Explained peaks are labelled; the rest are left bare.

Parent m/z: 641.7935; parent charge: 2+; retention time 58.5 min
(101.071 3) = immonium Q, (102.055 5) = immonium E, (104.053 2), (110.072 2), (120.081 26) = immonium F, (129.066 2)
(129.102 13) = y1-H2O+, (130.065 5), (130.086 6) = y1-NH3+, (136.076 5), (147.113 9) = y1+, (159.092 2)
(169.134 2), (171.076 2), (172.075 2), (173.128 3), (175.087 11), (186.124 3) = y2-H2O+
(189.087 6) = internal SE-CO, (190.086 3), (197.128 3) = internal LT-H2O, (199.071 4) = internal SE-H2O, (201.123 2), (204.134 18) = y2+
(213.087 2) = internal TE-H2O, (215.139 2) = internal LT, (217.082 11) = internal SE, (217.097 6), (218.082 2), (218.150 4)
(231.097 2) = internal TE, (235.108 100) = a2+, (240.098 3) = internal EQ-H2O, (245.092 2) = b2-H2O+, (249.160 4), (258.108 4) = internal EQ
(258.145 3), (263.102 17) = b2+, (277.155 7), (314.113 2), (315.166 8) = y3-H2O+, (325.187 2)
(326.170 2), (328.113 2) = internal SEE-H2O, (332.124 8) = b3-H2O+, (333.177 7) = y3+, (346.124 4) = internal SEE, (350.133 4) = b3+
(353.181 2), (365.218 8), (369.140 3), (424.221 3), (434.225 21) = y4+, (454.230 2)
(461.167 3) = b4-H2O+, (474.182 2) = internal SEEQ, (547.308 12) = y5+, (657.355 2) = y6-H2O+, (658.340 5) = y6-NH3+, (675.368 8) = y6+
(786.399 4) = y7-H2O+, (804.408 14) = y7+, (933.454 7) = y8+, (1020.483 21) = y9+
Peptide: DFSEEQLTEGK, high
Mods: none; Molecular formula: C54H83N13O23; Calculated monoisotopic mass: 1281.5725 Da; Mass error: -0.0 ppm; Matched intensity: 80%; Bond coverage: 9 of 10; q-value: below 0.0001; Source protein: Transgelin (LOC127364138, A0A8C4NZ18); Residues: 160-170; Protein's organism: Dicentrarchus labrax; Precursor neutral mass: 1281.572 Da; Stretches of unproven order: D1-F2

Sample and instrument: The sample is from Dicentrarchus labrax. The sample: material: liver; time: 85 days of feeding. Digestion protease: trypsin. Spectra from Q Exactive.